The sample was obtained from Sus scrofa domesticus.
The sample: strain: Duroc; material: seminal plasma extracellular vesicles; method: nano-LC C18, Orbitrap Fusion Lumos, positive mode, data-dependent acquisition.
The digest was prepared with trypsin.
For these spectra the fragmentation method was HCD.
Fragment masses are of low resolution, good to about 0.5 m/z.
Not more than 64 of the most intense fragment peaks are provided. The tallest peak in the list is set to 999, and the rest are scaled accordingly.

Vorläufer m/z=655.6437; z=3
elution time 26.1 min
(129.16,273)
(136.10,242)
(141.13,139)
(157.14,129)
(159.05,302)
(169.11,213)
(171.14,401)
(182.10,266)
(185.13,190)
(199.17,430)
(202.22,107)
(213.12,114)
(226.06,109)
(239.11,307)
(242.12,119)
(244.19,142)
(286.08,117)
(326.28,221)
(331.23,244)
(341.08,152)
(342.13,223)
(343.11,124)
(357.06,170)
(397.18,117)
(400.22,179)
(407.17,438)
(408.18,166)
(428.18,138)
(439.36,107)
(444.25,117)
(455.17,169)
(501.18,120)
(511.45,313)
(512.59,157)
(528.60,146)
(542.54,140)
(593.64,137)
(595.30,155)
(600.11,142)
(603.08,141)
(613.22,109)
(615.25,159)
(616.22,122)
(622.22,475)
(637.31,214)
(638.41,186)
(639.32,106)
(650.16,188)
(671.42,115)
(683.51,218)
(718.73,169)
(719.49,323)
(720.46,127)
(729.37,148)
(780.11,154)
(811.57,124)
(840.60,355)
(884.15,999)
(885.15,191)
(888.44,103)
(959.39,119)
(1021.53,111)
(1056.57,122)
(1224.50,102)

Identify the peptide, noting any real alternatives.
TPSGWAAASDSRKGGEPAGY
Posterior probability: 99%

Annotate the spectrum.
ion	m/z
y1	182.10
y2	239.11
y4	407.17
y10	1021.53
y10^2+	511.45
y14^2+	683.51
y15^2+	718.73
y17^2+	840.60
y18^2+	884.15
y19^3+	622.22
b2	199.17
b3	286.08
b7	671.42
b16^2+	780.11
a2	171.14
imm Y	136.10
imm W	159.05
y4 isotope	408.18